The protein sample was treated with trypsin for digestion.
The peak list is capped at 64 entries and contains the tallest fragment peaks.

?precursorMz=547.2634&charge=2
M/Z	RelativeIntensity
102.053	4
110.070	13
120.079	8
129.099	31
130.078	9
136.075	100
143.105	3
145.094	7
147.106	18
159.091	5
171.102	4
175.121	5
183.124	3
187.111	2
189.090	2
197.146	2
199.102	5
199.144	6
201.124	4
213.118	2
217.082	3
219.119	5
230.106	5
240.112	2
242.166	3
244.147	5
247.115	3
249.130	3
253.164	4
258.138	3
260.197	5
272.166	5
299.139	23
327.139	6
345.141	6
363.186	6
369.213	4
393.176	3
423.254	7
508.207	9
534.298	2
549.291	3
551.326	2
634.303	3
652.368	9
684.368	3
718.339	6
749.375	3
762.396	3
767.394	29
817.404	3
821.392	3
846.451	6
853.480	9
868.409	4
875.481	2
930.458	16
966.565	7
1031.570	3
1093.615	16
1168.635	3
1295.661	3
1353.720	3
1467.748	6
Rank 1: YYDTQYLK (confidence 99%)
Calculated monoisotopic mass: 1092.5128 Da | Precursor mass error: -0.5 ppm | Share of listed intensity explained: 42% | Cleavages seen: 4 of 7 | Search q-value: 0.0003 | Neutral mass: 1092.512 Da | Order not fixed by the main ion series: T4-Y6, L7-K8
Matched peaks: 136.075 -> Y immonium | 217.082 -> internal DT | 260.197 -> y2+ | 299.139 -> a2+ | 345.141 -> internal DTQ | 393.176 -> internal TQY | 508.207 -> internal YDTQ | 534.298 -> y4-NH3+ | 652.368 -> y5+ | 767.394 -> y6+ | 930.458 -> y7+